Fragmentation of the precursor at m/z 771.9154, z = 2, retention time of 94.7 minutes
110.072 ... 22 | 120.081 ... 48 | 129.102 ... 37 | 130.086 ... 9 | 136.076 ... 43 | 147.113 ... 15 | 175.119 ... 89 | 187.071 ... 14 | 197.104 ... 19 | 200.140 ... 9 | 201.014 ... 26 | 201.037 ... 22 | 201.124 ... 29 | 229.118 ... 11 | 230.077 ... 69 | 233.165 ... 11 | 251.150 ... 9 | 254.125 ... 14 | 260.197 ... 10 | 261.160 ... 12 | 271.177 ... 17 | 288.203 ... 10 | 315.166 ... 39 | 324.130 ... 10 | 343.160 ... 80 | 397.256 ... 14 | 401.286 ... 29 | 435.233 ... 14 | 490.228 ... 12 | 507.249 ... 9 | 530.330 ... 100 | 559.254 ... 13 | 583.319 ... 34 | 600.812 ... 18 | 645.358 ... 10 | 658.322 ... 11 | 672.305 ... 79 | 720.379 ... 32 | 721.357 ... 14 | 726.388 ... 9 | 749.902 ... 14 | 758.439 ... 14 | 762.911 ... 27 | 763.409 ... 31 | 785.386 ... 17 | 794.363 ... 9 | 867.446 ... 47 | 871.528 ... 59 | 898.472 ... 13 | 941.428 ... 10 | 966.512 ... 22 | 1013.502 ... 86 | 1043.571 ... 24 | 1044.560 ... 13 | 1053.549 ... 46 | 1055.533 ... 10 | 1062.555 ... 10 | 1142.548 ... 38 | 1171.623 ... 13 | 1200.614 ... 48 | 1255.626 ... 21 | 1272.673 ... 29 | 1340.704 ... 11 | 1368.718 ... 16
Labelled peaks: 175.119 = y1, 201.124 = int. DI-CO, 229.118 = int. DI, 254.125 = b2-NH3, 271.177 = y2-NH3, 288.203 = y2, 401.286 = y3, 507.249 = b9++, 530.330 = y4, 645.358 = y5, 672.305 = b6, 758.439 = y6, 762.911 = precursor-H2O++, 763.409 = precursor-NH3++, 785.386 = b7, 871.528 = y7, 898.472 = b8, 1013.502 = b9, 1043.571 = y9, 1142.548 = b10, 1171.623 = y10, 1255.626 = b11, 1272.673 = y11, 1368.718 = b12
Call: [+57.0215]-GRTQGDILDEILR
Certainty: more likely than not

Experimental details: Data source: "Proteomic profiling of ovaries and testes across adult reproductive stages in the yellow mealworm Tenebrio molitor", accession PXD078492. organism=Tenebrio molitor. The sample: material: ovary; time: 1 days post-eclosion. The digest was prepared with trypsin. Spectra were acquired by HCD fragmentation; the instrument was Q Exactive HF.